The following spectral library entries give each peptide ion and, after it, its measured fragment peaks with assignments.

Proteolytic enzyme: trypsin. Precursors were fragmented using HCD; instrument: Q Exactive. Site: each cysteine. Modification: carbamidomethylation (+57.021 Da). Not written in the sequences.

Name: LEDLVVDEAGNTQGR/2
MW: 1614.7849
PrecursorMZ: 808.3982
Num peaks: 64
116.276 3
120.081 4
129.102 4
136.076 2
147.113 2
175.119 7 y1
185.165 6 LV-CO internal
187.144 2
191.118 3
199.144 2 VV internal
201.123 8 DL-CO internal
213.159 10 LV internal
215.139 16 a2
219.112 2
229.118 15 DL internal
232.140 7 y2
243.134 23 b2
245.076 8 ED internal
258.144 2
281.222 2
297.180 2
312.228 2 LVV internal
328.186 16 DLV internal
340.150 5 b3-H2O
342.202 4
343.172 2 y3-NH3
358.160 92 b3
360.198 4 y3
411.223 4
412.206 5
427.254 3 DLVV internal
429.234 3
439.218 5
441.270 4
443.250 17 a4
457.229 18 EDLV internal
461.246 6 y4
471.244 18 b4
524.307 2
525.292 4
542.318 9 a5
552.302 2 b5-H2O
556.297 3
570.313 8 b5
575.289 4 y5
615.285 2 y6-NH3
632.310 24 y6
686.319 1 y7-NH3
703.347 26 y7
746.384 2
795.918 1
814.378 5 y8-H2O
832.390 33 y8
930.393 4 y9-NH3
947.416 63 y9
1014.536 5
1028.472 3 y10-H2O
1029.463 4 y10-NH3
1046.485 100 y10
1128.523 2 y11-NH3
1145.553 34 y11
1258.637 5 y12
1373.666 10 y13
1424.764 3
Assignment confidence: 0.99

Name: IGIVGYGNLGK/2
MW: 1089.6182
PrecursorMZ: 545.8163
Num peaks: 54
84.045 3
84.081 6 imm. K-NH3
86.097 100 imm. L/I
86.103 1
87.056 2 imm. N
91.925 2
102.055 1
104.053 3
110.071 3
120.081 5
129.102 7 y1-H2O
130.086 2 y1-NH3
136.076 5 imm. Y
143.118 4 a2
147.113 4 y1
159.091 1
169.061 1
171.113 10 b2
175.118 2
183.149 1
185.165 8 IV-CO internal
186.087 6
186.123 1 y2-H2O
193.097 1 GY-CO internal
200.139 2 NL-CO internal
204.134 5 y2
205.118 1
213.159 2 IV internal
221.092 1 GY internal
225.159 1
228.134 2 NL internal
239.175 3
270.181 2 GIV internal
284.196 10 b3
317.218 4 y3
325.150 1
327.202 1 GIVG internal
335.134 2 YGN internal
355.270 1
392.156 1 GYGN internal
431.261 2 y4
471.256 1 y5-NH3
477.243 2
488.214 1
488.282 4 y5
505.240 2
559.285 1
651.345 4 y6
708.366 18 y7
786.425 2
790.409 2 y8-NH3
791.412 4
807.435 13 y8
977.540 5 y10
Assignment confidence: 0.99